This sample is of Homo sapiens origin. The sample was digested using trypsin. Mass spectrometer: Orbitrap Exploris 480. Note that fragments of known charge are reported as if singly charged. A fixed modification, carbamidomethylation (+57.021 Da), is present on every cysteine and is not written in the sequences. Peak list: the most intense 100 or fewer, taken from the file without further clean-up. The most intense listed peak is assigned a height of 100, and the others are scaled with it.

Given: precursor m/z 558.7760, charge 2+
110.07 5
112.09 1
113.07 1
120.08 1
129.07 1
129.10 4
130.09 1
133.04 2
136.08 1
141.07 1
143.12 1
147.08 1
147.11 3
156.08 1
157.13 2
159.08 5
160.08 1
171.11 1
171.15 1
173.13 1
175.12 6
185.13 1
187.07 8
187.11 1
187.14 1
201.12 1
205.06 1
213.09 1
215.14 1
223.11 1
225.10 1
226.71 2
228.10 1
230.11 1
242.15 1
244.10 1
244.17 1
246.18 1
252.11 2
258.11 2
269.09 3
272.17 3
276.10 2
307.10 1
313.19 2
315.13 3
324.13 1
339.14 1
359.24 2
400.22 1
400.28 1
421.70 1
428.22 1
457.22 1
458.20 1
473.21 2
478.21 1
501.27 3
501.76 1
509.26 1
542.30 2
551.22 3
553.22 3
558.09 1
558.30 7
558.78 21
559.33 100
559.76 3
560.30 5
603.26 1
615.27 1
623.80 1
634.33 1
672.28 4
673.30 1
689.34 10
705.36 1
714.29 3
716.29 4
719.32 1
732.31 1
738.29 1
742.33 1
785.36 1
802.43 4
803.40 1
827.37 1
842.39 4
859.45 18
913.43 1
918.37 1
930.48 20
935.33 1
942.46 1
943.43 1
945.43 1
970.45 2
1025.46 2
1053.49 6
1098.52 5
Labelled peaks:
ion	m/z
y1	175.12
y2	272.17
y5	689.34
y6	802.43
y7	859.45
y8	930.48
y9 2+	501.27
b2	187.07
b3	258.11
b4	315.13
b5	428.22
b8-H2O	827.37
a2	159.08
a3	230.11
a5	400.22
precursor 2+	558.78
int(AG)	129.07
int(GL-CO)	143.12
int(GL)	171.11
int(AGL)	242.15
int(AAGL)	313.19
imm. R-NH3	112.09
imm. C(cam)	133.04
a2 13C	160.08
Proposed sequence: DAAGLECKPR, probability 0.99
Modifications: only the fixed ones
Molecular formula: C45H77N15O16S
Explained intensity: 33%
Protein match: Serrate RNA effector molecule homolog (SRRT, Q9BXP5)
Observed mass: 1115.537 Da